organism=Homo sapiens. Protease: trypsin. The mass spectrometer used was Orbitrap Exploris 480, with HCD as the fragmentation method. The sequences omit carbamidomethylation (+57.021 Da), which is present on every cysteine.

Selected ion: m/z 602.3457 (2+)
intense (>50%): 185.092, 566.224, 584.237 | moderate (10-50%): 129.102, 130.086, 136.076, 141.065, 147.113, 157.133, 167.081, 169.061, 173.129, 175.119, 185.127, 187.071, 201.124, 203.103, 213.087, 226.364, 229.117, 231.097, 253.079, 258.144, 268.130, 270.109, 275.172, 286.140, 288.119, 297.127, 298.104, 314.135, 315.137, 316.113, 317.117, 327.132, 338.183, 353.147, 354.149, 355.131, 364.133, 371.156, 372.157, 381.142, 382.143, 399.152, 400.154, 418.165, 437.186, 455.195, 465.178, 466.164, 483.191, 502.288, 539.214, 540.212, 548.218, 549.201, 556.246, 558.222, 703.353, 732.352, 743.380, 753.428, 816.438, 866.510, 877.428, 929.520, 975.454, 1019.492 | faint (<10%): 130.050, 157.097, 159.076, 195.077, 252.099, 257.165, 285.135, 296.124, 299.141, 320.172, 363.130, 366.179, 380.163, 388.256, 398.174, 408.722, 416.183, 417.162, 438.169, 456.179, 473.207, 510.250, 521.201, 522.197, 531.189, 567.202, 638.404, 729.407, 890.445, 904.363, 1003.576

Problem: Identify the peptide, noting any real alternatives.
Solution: {"SLHLDHIIQK": "99%"}

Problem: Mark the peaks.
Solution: {"y1": 147.113, "y2": 275.172, "y3": 388.256, "y5": 638.404, "y6": 753.428, "y7": 866.510, "y8": 1003.576, "y8(2+)": 502.288, "b2": 201.124, "b3": 338.183, "b6": 703.353, "b7": 816.438, "b7(2+)": 408.722, "b8": 929.520, "y1-H2O": 129.102, "y1-NH3": 130.086, "y2-NH3": 258.144, "b3-H2O": 320.172, "a2": 173.129}